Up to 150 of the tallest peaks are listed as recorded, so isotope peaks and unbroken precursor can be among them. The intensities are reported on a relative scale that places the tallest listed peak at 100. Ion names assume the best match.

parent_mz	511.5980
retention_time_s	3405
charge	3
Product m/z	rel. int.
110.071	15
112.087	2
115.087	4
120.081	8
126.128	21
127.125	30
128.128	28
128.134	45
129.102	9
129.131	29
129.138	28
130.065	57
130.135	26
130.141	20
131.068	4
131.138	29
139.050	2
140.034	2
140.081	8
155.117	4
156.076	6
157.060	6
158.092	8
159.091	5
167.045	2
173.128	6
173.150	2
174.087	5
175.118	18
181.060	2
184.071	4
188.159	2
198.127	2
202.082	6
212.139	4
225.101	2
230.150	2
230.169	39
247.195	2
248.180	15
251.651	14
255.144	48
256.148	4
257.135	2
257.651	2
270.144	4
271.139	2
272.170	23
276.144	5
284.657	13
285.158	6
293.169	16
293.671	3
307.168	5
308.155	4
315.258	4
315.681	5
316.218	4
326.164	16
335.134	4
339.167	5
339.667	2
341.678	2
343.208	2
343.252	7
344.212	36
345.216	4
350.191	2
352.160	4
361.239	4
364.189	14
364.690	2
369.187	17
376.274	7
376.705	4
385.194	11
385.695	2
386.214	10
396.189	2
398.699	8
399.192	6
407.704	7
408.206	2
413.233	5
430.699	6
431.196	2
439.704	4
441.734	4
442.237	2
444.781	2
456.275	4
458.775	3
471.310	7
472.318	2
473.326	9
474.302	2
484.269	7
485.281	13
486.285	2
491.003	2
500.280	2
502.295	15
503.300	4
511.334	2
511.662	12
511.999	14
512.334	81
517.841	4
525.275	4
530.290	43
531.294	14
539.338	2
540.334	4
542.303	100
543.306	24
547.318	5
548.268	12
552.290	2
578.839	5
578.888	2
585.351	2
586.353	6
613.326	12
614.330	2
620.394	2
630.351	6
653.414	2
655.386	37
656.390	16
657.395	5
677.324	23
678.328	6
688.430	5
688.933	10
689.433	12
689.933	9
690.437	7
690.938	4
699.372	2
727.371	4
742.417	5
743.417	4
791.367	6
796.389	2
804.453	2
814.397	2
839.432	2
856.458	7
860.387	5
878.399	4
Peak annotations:
112.087,Imm-R-NH3
126.128,tag reporter
127.125,tag reporter
128.128,tag reporter
128.134,tag reporter
129.131,tag reporter
129.138,tag reporter
130.135,tag reporter
130.141,tag reporter
131.138,tag reporter
158.092,y1-NH3
159.091,Imm-W
174.087,int(NS-CO)
175.118,y1
184.071,int(NS-H2O)
202.082,int(NS)
230.169,whole tag
255.144,y2-NH3
256.148,y2-NH3 13C
271.139,int(GVN)
272.170,y2
316.218,a1
344.212,b1
345.216,b1 13C
369.187,y3-NH3
386.214,y3
485.281,y4
486.285,y4 13C
502.295,a2
503.300,a2 13C
525.275,y5-NH3
530.290,b2
531.294,b2 13C
542.303,y5
543.306,y5 13C
613.326,b3-CH4SO
614.330,b3-CH4SO 13C
655.386,y6
656.390,y6 13C
657.395,y6 13C2
677.324,b3
678.328,b3 13C
727.371,b4-CH4SO
742.417,y7
743.417,y7 13C
791.367,b4
814.397,b5-CH4SO
839.432,y8-NH3
856.458,y8
860.387,b5-H2O
878.399,b5
Best hit: (tmt)-NWM(ox)NSLGVNPR, near certain, 99%
PTMs: a TMT 6/10/11-plex tag on the N-terminus and oxidation on M3
Calculated monoisotopic mass: 1531.7768 Da
Share of listed intensity explained: 57%
Bond coverage: 10 of 10
Protein's organism: Mus musculus

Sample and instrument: Sample: Mus musculus. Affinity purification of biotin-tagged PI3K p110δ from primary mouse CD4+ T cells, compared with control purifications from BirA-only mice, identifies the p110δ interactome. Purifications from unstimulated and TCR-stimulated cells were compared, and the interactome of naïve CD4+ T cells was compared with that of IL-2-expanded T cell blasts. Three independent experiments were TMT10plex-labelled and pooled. Conditions of this sample: material: CD4+ T cell blasts; extract: streptavidin affinity purification; mixed: p110δ-AviTag vs control pull-down, unstimulated vs TCR-stimulated. Digest: trypsin. How were the spectra acquired? On Q Exactive Plus, using HCD.